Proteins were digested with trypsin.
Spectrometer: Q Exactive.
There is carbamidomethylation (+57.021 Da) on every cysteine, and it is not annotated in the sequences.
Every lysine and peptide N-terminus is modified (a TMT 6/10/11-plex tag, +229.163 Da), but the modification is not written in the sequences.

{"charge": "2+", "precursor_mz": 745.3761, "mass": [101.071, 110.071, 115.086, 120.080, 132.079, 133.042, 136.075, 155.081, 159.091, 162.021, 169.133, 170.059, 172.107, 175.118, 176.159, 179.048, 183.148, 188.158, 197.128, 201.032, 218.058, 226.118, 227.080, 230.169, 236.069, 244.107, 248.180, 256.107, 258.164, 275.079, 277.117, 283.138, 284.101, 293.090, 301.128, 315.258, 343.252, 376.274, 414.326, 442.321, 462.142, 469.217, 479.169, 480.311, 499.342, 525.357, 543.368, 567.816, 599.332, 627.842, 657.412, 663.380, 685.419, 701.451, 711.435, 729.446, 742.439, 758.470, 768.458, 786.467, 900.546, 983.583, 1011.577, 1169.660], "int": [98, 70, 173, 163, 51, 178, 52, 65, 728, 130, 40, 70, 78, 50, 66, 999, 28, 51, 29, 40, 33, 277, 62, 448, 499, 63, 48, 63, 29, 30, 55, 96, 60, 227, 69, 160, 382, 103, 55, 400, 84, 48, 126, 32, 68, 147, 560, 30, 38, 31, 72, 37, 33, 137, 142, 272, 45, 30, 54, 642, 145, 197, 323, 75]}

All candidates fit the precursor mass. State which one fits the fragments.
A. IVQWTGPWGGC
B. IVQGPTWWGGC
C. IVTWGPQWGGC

C fits best. Ion types: b and y; matched: 7 for A, 7 for B and 10 for C.

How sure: firm
Marked peaks: y1 +C = 179.048, y2 +G = 236.069, y3 +G = 293.090, y4 +W = 479.169, b1 +I = 343.252, b2 +V = 442.321, b3 +T = 543.368, b4 +W = 729.446, b5 +G = 786.467, b7 +PQ = 1011.577, y2-H2O = 218.058, y3-H2O = 275.079, b3-H2O = 525.357, b4-H2O = 711.435, b5-H2O = 768.458, a1 = 315.258, a2 = 414.326, a4 = 701.451, a5 = 758.470, a7 = 983.583, int. GP = 155.081, int. PQ = 226.118, int. WG = 244.107, int. GPQ = 283.138, int. WGG = 301.128, int. WGPQ = 469.217, immonium Q = 101.071, immonium C(cam) = 133.042, immonium W = 159.091, tag ion = 230.169